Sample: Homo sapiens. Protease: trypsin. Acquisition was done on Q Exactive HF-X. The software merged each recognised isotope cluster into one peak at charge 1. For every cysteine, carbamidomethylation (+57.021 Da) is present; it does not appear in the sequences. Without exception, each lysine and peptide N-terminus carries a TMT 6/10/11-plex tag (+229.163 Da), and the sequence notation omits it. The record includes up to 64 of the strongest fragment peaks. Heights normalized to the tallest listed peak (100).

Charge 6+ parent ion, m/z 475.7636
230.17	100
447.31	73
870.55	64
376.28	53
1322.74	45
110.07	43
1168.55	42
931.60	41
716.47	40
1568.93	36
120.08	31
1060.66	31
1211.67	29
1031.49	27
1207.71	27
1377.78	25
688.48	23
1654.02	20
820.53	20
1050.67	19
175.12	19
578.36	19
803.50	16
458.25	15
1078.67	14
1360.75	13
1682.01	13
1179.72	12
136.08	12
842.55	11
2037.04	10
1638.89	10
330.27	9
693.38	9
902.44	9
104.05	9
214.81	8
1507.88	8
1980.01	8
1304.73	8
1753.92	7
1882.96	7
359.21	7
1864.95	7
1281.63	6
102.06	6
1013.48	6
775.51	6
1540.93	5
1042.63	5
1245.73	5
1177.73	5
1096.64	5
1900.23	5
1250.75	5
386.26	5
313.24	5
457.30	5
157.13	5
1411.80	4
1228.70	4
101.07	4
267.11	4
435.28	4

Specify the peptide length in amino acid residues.
Residue count: 17.

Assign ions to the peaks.
imm Q = 101.07 | imm E = 102.06 | imm H = 110.07 | y1 = 175.12 | whole tag = 230.17 | b1 = 359.21 | y3 = 458.25 | a2 = 688.48 | b2 = 716.47 | a4 = 842.55 | b4 = 870.55 | y6 = 902.44 | y7-H2O = 1013.48 | y7 = 1031.49 | b6 = 1096.64 | y8 = 1168.55 | b7 = 1211.67 | y9 = 1281.63 | a8 = 1540.93 | b8 = 1568.93 | y10 = 1638.89 | a9 = 1654.02 | b9 = 1682.01 | y11 = 1753.92 | y12-H2O = 1864.95 | y12 = 1882.96 | y13 = 1980.01 | y14 = 2037.04

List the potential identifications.
1. EKPGPEDKLHEQCRPWR (99%)

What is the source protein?
Folate receptor alpha (FOLR1, P15328), residues 45 to 61.

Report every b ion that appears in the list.
b1, b2, b4, b6, b7, b8 and b9.

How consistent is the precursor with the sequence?
The error is +0.2 ppm, given a calculated m/z of 475.7635.

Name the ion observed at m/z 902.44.
m/z 902.44 is labelled y6, which refers to the last 6 residues (QCRPWR), charge 1+.